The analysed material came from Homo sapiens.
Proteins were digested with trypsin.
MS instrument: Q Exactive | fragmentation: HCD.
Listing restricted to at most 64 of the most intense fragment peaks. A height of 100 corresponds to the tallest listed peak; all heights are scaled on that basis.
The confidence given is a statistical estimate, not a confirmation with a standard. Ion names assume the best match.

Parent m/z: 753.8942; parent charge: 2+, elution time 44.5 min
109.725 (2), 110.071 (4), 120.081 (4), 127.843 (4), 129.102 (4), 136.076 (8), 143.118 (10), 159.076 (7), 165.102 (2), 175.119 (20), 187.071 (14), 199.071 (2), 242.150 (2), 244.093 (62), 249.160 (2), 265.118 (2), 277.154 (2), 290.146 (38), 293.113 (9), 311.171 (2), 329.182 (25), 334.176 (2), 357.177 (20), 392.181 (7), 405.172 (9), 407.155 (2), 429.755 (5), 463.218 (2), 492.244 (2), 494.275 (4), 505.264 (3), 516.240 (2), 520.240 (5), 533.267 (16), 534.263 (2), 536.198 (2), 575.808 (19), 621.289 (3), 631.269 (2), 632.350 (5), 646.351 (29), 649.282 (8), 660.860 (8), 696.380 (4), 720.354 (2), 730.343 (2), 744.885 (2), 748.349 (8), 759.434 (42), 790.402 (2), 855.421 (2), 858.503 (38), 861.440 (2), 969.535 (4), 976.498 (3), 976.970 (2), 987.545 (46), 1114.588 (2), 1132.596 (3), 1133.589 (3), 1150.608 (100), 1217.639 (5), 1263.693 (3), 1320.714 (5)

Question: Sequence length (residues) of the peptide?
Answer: 13 residues in total.

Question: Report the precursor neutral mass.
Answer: It is 1505.774 Da, since (m/z − 1.00728) × 2 gives that value.

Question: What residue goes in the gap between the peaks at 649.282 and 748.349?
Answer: The gap comes to 99.067. The residue that fits is valine (V), residue mass 99.068.

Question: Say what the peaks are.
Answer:
1150.608 → y9
244.093 → b3
987.545 → y8
759.434 → y6
858.503 → y7
290.146 → y2
646.351 → y5
329.182 → a4
175.119 → y1
357.177 → b4
575.808 → y9^2+
533.267 → y4
187.071 → b2
405.172 → y3
293.113 → int YE
660.860 → y11^2+
649.282 → b6
136.076 → imm Y
748.349 → b7
159.076 → a2
392.181 → int YEV
1217.639 → b11
1320.714 → y11
520.240 → b5
429.755 → y7^2+
632.350 → y10^2+
696.380 → y12^2+
494.275 → y8^2+
969.535 → y8-H2O
1263.693 → y10
1133.589 → y9-NH3
621.289 → a6
1132.596 → y9-H2O
505.264 → int IYEV
265.118 → int YE-CO
861.440 → b8
492.244 → a5
744.885 → precursor-H2O^2+
720.354 → a7
242.150 → int AGI
730.343 → b7-H2O
463.218 → int GIYE
631.269 → b6-H2O
334.176 → int GIY
516.240 → y4-NH3
277.154 → int IY
249.160 → int IY-CO

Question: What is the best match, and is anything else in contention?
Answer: DAGIYEVILKDDR
Confidence: 0.99

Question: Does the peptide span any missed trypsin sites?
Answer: 1 (after K10).